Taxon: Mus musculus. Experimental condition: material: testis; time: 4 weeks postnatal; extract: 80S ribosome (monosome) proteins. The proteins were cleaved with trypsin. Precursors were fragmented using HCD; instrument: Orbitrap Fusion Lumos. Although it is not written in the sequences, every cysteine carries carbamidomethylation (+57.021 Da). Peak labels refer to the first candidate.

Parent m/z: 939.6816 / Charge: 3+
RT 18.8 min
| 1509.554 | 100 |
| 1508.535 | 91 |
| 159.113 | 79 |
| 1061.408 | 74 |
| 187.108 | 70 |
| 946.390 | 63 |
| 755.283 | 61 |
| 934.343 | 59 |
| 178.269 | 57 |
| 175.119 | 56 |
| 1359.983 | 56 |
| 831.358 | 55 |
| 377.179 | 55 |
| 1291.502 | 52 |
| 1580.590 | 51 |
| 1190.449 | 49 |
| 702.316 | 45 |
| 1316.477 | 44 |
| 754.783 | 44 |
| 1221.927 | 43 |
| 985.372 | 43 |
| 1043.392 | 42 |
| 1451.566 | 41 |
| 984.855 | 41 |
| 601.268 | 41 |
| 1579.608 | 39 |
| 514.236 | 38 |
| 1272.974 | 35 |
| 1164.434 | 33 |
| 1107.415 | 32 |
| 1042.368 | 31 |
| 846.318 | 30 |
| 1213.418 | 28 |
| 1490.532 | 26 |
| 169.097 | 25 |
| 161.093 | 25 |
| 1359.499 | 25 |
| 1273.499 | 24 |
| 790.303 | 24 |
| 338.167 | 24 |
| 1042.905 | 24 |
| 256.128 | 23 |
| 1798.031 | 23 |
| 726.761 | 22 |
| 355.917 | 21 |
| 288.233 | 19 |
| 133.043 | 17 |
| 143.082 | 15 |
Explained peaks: 133.043 (C(cam) immonium); 159.113 (a2); 169.097 (b2-H2O); 175.119 (y1); 187.108 (b2); 256.128 (b3-H2O); 377.179 (y3); 514.236 (y4); 601.268 (y5); 702.316 (y6); 754.783 (y13^2); 755.283 (y13^2 isotope); 790.303 (y14^2); 831.358 (y7); 934.343 (y16^2); 946.390 (y8); 984.855 (y17^2); 1042.368 (y18^2); 1043.392 (y9-H2O); 1061.408 (y9); 1164.434 (y20^2); 1190.449 (y10); 1213.418 (y21-NH3^2); 1221.927 (y21^2); 1273.499 (y11-H2O); 1291.502 (y11); 1359.499 (y24^2); 1490.532 (y13-H2O); 1508.535 (y13); 1579.608 (y14)
First choice: VSSTDDEDTCQAGCTEDDETSHSDR (0.99)
Mods: only the fixed ones; Share of listed intensity explained: 67%; Backbone bonds with an ion: 19 of 24; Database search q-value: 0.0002; Protein: Testis-specific protein TSX (Tsx, P70675); Residues: 72-96; Species: Mus musculus; Neutral mass: 2816.023 Da; Residues whose order the peaks leave open: S3-T4, D6-E7, C10-Q11, G13-C14, S23-D24